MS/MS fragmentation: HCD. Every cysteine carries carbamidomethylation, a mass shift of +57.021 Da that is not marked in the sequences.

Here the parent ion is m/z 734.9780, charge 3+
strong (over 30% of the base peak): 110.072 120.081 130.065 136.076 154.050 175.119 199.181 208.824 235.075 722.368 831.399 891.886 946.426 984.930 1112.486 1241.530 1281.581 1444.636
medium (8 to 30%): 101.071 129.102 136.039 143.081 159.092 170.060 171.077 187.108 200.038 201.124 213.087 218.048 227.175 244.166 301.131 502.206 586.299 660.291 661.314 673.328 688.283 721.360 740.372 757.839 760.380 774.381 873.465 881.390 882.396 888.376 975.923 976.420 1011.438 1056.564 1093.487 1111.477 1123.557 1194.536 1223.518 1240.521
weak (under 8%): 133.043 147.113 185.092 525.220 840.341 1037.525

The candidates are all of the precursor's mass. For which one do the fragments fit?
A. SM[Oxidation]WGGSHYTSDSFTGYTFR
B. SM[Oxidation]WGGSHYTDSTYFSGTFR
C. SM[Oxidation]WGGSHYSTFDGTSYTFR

C, namely SM[Oxidation]WGGSHYSTFDGTSYTFR.

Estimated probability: 99%
Fragment assignments:
| m/z | ion |
|---|---|
| 831.399 | y7 |
| 235.075 | b2 |
| 946.426 | y8 |
| 984.930 | y17(2+) |
| 1281.581 | y11 |
| 120.081 | imm F |
| 136.076 | imm Y |
| 175.119 | y1 |
| 110.072 | imm H |
| 891.886 | y16(2+) |
| 1444.636 | y12 |
| 1194.536 | y10 |
| 673.328 | y5 |
| 171.077 | b2-CH4SO |
| 1093.487 | y9 |
| 586.299 | y4 |
| 976.420 | y17-NH3(2+) |
| 159.092 | imm W |
| 975.923 | y17-H2O(2+) |
| 774.381 | y6 |
| 301.131 | int(HY) |